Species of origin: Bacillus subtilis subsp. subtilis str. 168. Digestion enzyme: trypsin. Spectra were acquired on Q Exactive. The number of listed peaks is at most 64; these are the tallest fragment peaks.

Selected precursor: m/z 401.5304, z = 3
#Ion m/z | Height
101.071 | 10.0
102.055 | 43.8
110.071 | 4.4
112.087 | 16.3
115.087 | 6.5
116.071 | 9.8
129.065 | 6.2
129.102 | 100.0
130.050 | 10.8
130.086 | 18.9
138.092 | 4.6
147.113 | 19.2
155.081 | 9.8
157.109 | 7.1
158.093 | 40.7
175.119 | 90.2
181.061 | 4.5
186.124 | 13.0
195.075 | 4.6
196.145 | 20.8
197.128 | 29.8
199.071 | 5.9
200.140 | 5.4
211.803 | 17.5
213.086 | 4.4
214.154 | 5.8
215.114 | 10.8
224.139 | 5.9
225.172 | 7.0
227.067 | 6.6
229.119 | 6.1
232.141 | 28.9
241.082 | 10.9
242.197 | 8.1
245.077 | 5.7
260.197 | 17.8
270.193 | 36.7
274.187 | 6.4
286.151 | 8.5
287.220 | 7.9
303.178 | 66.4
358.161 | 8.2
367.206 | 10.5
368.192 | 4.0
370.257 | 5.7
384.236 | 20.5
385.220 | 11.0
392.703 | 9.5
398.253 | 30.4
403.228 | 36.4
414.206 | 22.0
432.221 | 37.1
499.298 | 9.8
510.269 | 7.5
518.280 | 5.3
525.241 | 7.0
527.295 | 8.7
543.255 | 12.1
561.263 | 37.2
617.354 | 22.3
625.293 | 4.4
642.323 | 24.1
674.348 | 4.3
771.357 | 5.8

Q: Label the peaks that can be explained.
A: {"175.119": "y1+ +R", "232.141": "y2+ +G", "303.178": "y3+ +A", "432.221": "y4+ +E", "561.263": "y5+ +E", "270.193": "b2+ +RL", "398.253": "b3+ +Q", "527.295": "b4+ +E", "642.323": "b5+ +D", "157.109": "y1-H2O+", "158.093": "y1-NH3+", "215.114": "y2-NH3+", "286.151": "y3-NH3+", "414.206": "y4-H2O+", "543.255": "y5-H2O+", "510.269": "b4-NH3+", "625.293": "b5-NH3+", "242.197": "a2+", "370.257": "a3+", "499.298": "a4+", "129.065": "int. AG", "227.067": "int. ED-H2O", "245.077": "int. ED", "101.071": "Q immonium", "102.055": "E immonium", "112.087": "R-NH3 immonium"}

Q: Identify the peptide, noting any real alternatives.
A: RLQEDEEAGR
Probability: 99%

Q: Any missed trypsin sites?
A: After R1; 1 in total.